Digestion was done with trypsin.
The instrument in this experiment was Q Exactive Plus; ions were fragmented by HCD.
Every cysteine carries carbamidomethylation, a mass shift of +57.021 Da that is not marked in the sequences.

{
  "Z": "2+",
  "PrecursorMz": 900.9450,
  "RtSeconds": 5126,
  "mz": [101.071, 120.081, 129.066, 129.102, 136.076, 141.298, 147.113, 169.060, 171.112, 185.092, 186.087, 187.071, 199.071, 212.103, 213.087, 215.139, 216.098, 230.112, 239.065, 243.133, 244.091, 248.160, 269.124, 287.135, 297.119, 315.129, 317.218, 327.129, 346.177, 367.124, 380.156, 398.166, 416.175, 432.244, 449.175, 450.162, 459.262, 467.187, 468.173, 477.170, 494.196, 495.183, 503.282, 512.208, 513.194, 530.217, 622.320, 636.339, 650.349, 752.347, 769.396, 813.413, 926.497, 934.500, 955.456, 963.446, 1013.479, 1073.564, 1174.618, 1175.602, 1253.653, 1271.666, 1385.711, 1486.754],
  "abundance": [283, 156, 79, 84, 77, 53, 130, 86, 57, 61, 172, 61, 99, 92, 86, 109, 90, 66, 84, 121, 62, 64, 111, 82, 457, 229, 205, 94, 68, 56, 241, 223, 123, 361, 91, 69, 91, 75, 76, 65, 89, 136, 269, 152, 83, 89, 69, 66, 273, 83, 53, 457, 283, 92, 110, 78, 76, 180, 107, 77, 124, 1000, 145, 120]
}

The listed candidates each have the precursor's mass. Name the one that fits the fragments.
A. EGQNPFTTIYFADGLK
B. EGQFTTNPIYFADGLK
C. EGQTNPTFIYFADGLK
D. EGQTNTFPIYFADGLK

C, which is EGQTNPTFIYFADGLK.

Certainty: 0.99
Peak annotations: 1271.666: y11, 297.119: b3-18, 813.413: y7, 432.244: y4, 101.071: imm(Q), 926.497: y8, 650.349: y6, 503.282: y5, 315.129: b3, 398.166: b4-18, 317.218: y3, 1073.564: y9, 186.087: internal GQ, 120.081: imm(F), 512.208: b5-18, 1385.711: y12, 147.113: y1, 1253.653: y11-18, 416.175: b4, 1486.754: y13, 1174.618: y10, 212.103: internal NP, 459.262: internal PTFI, 216.098: internal TN, 530.217: b5, 169.060: b2-18, 129.102: y1-18, 513.194: b5-17, 287.135: a3, 136.076: imm(Y), 622.320: internal PTFIY, 346.177: internal PTF, 636.339: y11^2+, 230.112: internal QT, 244.091: internal ADG, 187.071: b2, 171.112: internal GL, 769.396: internal PTFIYF